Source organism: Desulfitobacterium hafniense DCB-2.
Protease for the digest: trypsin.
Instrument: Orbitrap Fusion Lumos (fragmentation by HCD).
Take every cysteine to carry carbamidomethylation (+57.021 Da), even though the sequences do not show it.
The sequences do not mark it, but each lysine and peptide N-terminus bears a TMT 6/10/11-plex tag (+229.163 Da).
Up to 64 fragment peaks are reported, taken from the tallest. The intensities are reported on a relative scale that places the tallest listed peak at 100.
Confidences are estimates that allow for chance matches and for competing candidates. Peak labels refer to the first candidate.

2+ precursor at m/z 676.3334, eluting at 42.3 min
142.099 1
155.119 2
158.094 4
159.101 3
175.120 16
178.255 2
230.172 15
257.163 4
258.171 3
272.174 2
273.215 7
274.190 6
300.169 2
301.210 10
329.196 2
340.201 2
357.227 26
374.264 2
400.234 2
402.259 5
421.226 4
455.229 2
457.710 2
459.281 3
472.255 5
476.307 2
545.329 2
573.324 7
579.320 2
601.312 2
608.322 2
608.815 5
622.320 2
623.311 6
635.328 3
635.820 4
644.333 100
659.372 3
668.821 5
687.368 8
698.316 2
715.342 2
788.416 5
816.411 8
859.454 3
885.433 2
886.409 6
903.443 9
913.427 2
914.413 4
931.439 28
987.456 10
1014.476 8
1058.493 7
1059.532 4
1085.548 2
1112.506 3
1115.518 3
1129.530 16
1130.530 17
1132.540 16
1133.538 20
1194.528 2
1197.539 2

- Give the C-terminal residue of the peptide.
  That is arginine (R).

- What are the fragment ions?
  - y1, 175.120
- y2, 274.190
- y3, 421.226
- b1, 301.210
- b2, 402.259
- b3, 459.281
- b4, 573.324
- b5, 687.368
- b6, 816.411
- b7, 931.439
- y1-NH3, 158.094
- y2-NH3, 257.163
- y3-CH4SO, 357.227
- y4-CH4SO, 472.255
- y6-CH4SO, 715.342
- y8-CH4SO, 886.409
- y9-CH4SO, 987.456
- b7-H2O, 913.427
- b7-NH3, 914.413
- b8-CH4SO, 1014.476
- a1, 273.215
- a2, 374.264
- a4, 545.329
- a5, 659.372
- a6, 788.416
- a7, 903.443
- precursor-CH4SO++, 644.333
- cleaved tag, 230.172

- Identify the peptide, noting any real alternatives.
  ATGNNEDM[Oxidation]VR - 99%